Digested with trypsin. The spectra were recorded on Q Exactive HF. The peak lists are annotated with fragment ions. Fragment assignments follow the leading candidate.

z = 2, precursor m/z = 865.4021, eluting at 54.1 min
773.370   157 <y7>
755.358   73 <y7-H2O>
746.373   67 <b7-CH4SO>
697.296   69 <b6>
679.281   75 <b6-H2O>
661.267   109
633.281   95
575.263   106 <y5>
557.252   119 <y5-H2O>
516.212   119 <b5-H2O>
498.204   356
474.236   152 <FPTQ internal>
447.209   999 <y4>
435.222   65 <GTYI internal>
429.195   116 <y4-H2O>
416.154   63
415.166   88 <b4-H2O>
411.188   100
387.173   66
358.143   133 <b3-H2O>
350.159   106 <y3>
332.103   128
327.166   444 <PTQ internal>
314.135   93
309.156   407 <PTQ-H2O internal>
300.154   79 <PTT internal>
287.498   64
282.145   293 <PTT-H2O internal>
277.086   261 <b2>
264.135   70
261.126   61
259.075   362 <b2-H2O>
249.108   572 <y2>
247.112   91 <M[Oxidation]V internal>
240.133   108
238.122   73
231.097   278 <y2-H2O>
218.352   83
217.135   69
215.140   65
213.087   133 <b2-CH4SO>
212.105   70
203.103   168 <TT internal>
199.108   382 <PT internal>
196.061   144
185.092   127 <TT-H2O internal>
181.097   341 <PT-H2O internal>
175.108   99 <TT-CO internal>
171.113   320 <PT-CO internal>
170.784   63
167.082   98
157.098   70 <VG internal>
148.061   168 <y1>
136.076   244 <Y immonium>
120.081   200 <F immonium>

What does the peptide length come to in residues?
Number of residues: 15.

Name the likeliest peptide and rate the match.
{"EM[Oxidation]VGTYIFPTQPTTE": "99%"}

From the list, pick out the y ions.
y1, y2, y3, y4, y5 and y7.

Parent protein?
Ubiquitin 3 binding protein But2 C-terminal domain-containing protein (ALT_2739, A0AAN4PFT5, Aspergillus lentulus), residues 130 to 144; number of other genes with the same peptide: 1.

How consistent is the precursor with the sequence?
With a calculated m/z of 865.4031, the error comes to -1.2 ppm.

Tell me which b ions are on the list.
b2 and b6.